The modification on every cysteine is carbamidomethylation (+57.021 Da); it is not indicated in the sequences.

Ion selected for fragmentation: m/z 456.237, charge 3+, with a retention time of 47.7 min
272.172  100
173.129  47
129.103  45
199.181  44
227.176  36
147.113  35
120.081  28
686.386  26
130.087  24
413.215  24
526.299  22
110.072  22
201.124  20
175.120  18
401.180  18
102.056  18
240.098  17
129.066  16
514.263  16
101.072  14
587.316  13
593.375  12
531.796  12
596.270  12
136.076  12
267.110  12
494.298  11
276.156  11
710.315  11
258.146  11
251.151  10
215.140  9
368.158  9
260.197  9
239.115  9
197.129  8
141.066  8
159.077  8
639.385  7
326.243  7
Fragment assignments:
| m/z | ion |
|---|---|
| 101.072 | a1 |
| 102.056 | imm. E |
| 110.072 | imm. H |
| 129.103 | y1-H2O |
| 130.087 | y1-NH3 |
| 147.113 | y1 |
| 239.115 | b2-H2O |
| 240.098 | b2-NH3 |
| 258.146 | y2-H2O |
| 276.156 | y2 |
| 368.158 | b3-H2O |
| 413.215 | y3 |
| 526.299 | y4 |
| 596.270 | b5-H2O |
| 639.385 | y5 |
| 710.315 | b6-H2O |
Proposed sequence: QQELDNLLHEK (firm)
Modified residues: none
Elemental formula: C58H95N17O21
Calculated mass: 1365.6888 Da
Bond coverage: 5 of 10
Organism: Homo sapiens
Observed mass: 1365.689 Da
Stretches of unproven order: Q1-N6

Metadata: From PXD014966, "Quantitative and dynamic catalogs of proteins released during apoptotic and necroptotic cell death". Source organism: Homo sapiens. Conditions of this sample: treatment: vehicle (DMSO); time: 7 h; method: label-free. The peptides come from proteins digested with trypsin. Ions fragmented via HCD.